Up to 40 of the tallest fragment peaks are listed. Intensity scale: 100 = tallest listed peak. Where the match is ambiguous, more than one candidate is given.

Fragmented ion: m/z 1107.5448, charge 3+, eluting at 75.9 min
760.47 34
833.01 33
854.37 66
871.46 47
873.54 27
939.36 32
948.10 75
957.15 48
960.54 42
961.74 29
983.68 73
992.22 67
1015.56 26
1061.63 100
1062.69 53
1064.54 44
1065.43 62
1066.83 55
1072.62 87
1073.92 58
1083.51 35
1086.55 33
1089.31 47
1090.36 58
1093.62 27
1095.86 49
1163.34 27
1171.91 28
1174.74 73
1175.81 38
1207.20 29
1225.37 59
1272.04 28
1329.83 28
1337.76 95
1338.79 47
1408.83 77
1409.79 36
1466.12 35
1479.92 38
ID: QREEQAEPDGTEVADK(+58.01)AAYLTSLNSADLLK (unlikely)
Precursor neutral mass: 3319.613 Da
Peak labels: 1061.63 y10, 1337.76 y12, 1408.83 y13, 1174.74 y11, 983.68 b27+++ or b18-H2O++, 1073.92 b19++, 1062.69 y10 M+1, 957.15 b17++, 871.46 b7, 1338.79 y12 M+1, 960.54 y9, 1479.92 y14, 1175.81 y11 M+1, 1409.79 y13 M+1, 1083.51 b9, 760.47 y7, 961.74 y9 M+1, 1272.04 b23-H2O++, 873.54 y8, 1015.56 b28-H2O+++ or b28-NH3+++

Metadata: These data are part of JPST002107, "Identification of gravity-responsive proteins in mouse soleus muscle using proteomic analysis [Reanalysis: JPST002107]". Sample: Mus musculus. Protease: trypsin. Instrument: LTQ Orbitrap Elite (fragmentation by CID). Fragments were measured at unit resolution, so match them within 0.5 m/z.